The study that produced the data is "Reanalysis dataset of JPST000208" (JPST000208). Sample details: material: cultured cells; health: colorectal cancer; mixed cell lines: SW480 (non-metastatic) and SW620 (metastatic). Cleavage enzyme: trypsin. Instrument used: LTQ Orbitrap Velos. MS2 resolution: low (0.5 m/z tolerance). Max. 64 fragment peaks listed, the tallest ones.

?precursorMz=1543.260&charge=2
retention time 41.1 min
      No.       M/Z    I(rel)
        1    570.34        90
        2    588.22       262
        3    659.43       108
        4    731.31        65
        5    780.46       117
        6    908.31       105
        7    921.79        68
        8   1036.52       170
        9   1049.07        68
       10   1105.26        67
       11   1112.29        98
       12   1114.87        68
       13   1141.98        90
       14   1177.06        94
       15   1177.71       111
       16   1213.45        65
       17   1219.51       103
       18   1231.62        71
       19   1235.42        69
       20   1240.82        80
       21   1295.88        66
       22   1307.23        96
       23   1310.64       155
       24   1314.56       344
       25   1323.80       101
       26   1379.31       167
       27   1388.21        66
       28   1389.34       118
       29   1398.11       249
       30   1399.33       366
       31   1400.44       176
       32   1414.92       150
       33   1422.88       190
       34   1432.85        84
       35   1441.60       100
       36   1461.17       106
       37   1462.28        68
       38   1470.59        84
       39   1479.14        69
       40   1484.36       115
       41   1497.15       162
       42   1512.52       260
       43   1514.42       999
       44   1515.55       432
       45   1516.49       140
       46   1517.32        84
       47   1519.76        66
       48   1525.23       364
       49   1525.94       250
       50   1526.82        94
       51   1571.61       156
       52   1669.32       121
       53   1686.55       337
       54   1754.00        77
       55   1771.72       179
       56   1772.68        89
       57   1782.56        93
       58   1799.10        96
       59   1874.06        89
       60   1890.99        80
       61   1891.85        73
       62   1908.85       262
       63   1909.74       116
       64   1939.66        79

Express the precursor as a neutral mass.
3084.505 Da. Working: subtract the proton mass 1.00728 from the m/z, then multiply by 2.

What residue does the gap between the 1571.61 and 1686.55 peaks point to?
The spacing of 114.94 matches aspartate (D), whose residue mass is 115.03.

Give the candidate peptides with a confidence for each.
AAVSHWQQQSYLDSGIHSGATTTAPSLSGK
Match confidence: 99%
Alternative assignments: none found

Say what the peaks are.
- 570.34: y6-H2O
- 588.22: y6
- 659.43: y7
- 780.46: b7
- 908.31: b8
- 1036.52: b9
- 1105.26: b10-H2O
- 1177.71: y13
- 1310.64: y25++
- 1314.56: y14
- 1379.31: y26++
- 1398.11: b27++
- 1399.33: b12
- 1400.44: b12 M+1
- 1422.88: y27++
- 1441.60: b28++
- 1514.42: b13
- 1515.55: b13 M+1
- 1571.61: y17
- 1686.55: y18
- 1771.72: b16
- 1772.68: b16 M+1
- 1890.99: b17-H2O
- 1908.85: b17
- 1909.74: b17 M+1

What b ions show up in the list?
b7, b8, b9, b12, b13, b16, b17, b27 and b28.

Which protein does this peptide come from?
Catenin beta-1 (CTNNB1, P35222), residues 20 to 49.

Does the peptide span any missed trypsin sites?
None present.